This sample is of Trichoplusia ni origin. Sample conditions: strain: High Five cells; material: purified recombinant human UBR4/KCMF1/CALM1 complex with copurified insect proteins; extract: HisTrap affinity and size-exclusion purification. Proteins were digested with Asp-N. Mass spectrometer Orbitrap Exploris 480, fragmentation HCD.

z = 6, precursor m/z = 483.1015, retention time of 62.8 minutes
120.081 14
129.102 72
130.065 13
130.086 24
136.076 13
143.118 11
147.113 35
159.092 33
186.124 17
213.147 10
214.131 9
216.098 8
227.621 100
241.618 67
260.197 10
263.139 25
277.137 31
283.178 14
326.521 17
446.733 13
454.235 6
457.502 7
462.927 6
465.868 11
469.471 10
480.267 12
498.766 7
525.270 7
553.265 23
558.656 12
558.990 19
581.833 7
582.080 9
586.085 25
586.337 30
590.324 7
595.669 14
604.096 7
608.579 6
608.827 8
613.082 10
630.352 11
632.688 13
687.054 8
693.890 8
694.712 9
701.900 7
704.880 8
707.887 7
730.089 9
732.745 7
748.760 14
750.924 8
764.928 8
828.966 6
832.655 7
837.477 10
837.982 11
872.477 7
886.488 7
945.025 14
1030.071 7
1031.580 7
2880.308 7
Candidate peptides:
- GRMHAPGKGISQSALPYRRSVPTWLK, more likely than not
- GRMHAPGKGLSQSALPYRRSVPTWLK, less likely
Measured neutral mass: 2892.565 Da
Matched peaks under the best match: 129.102 y1-H2O, 241.618 b4 2+, 147.113 y1, 159.092 imm(W), 277.137 b5 2+, 130.086 y1-NH3, 553.265 b5, 558.990 y14 3+ isotope, 945.025 y16 2+, 748.760 y20 3+, 283.178 PGK internal, 446.733 b9 2+, 136.076 imm(Y), 558.656 y14 3+, 480.267 prec-NH3 6+, 630.352 y16 3+, 837.982 y14 2+ isotope, 260.197 y2, 837.477 y14 2+, 214.131 b2, 687.054 y18 3+, 525.270 a5, 701.900 y11 2+, 1030.071 y18 2+, 828.966 y14-NH3 2+